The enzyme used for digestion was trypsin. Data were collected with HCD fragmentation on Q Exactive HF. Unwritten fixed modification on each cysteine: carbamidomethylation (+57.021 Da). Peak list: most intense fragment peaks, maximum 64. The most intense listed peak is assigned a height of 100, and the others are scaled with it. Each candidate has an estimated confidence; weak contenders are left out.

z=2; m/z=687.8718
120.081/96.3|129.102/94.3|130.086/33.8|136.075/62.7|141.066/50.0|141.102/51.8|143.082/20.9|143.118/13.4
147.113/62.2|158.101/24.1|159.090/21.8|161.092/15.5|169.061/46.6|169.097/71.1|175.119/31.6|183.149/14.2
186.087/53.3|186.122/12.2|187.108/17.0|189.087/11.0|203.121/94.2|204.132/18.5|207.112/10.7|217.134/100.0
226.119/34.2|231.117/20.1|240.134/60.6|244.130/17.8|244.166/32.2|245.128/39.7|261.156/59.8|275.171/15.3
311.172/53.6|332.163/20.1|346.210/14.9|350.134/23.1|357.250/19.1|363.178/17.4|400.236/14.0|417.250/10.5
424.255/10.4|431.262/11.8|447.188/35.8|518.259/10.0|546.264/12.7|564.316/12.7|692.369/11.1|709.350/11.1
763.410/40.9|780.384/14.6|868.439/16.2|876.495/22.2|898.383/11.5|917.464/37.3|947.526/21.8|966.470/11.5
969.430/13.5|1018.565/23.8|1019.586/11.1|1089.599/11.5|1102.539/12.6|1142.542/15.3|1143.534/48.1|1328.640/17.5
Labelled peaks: 120.081: Imm-F | 129.102: y1-H2O | 130.086: y1-NH3 | 147.113: y1 | 161.092: a2 | 186.122: y2-H2O | 187.108: y2-NH3 | 189.087: b2 | 204.132: y2 | 240.134: int(PAA) | 275.171: y3 | 311.172: int(PAAA) | 346.210: y4 | 417.250: y5 | 424.255: int(PAAAI) | 564.316: y6 | 692.369: y7 | 763.410: y8 | 876.495: y9 | 947.526: y10 | 1018.565: y11 | 1089.599: y12
Best hit: STPAAAIAQFAAAGK
Estimated confidence: 99%
Precursor error: -0.9 ppm
Bond coverage: 13 of 14
Neutral mass: 1373.729 Da